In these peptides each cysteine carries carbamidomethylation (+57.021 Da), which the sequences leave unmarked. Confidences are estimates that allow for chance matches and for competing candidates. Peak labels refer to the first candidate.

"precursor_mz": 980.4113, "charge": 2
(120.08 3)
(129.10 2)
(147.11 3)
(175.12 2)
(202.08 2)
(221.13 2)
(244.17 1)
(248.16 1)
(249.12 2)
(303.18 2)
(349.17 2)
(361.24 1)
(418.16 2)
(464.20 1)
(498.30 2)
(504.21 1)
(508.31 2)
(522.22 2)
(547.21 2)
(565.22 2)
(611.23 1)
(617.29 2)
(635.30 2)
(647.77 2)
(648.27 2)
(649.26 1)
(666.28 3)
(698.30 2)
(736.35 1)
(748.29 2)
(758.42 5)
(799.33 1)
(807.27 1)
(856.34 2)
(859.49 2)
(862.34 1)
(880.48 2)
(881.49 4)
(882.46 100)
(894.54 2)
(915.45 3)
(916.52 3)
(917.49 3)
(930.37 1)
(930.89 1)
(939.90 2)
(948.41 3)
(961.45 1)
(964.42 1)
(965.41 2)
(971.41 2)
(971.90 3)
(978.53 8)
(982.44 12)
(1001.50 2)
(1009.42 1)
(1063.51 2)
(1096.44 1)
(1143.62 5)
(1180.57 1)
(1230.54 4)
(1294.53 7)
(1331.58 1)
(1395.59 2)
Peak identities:
- y11, 1294.53
- y11-CH4SO, 1230.54
- precursor-NH3^2+, 971.90
- precursor-CH4SO^2+, 948.41
- b6, 666.28
- immonium F, 120.08
- y1, 147.11
- y1-H2O, 129.10
- b5, 565.22
- y12, 1395.59
- y3, 349.17
- precursor-H2O^2+, 971.41
- b6-H2O, 648.27
- y15^2+, 856.34
- y11^2+, 647.77
- b5-H2O, 547.21
- y12^2+, 698.30
- a2, 221.13
- y6, 748.29
- b2, 249.12
- y7, 862.34
- y14^2+, 799.33
- y9, 1096.44
- b12-H2O, 1331.58
- y4, 464.20
- y8, 1009.42
- y5, 611.23
Leading candidate: FTNSDTPTSFNHM(ox)DSDK
Probability correct: 0.99
Modifications: oxidation on M13 | Monoisotopic mass: 1958.7952 Da | Cleavages seen: 12 of 16 | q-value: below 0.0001 | Order not fixed by the main ion series: F1-T2, S4-D5, P7-T8, S15-D16

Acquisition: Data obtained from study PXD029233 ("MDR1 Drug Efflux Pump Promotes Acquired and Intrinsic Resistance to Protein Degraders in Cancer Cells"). Biological source: Homo sapiens. The sample: strain: SUM159; material: cancer cells; resistance: MZ1-resistant; extract: total proteome. Protease used: trypsin. Ion dissociation was performed by HCD.